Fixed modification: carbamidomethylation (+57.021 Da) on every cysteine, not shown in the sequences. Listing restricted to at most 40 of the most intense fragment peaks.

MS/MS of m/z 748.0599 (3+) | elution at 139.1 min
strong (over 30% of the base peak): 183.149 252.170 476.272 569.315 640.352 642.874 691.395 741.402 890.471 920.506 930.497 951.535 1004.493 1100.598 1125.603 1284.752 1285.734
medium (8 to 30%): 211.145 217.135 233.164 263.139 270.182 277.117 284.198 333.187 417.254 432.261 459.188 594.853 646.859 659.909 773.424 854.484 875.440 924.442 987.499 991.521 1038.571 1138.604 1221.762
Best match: [Formyl]-KLFETVEELSSPLTAHVTGR [85%] or none of these [15%]
PTMs: formylation on the N-terminus | Chemical formula: C99H160N26O33 | Calculated mass: 2241.1641 Da | Cleavages seen: 13 of 19 | From protein: Retinoid isomerohydrolase (RPE65, Q16518) | Species: Homo sapiens | Precursor neutral mass: 2241.158 Da | Order not shown by the fragments: K1-L2, E4-E7, T18-R20
Explained peaks: 951.535 y9, 1125.603 y11, 476.272 y9^2, 741.402 y7, 183.149 int. PL-CO, 569.315 y5, 640.352 y6, 252.170 b2-H2O, 1004.493 b8, 1038.571 y10, 211.145 int. PL, 277.117 int. FE, 333.187 y3, 270.182 b2, 432.261 y4, 854.484 y8, 875.440 b7, 417.254 b3

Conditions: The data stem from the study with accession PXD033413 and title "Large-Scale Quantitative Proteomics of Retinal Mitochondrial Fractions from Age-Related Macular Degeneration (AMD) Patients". The sample derives from Homo sapiens. Recorded for this sample: material: retinal pigment epithelium, organelle-enriched fraction; clinical group: no AMD (Minnesota Grading System stage 1). The sample was digested using trypsin. Tandem mass spectra were obtained on Orbitrap Fusion Lumos.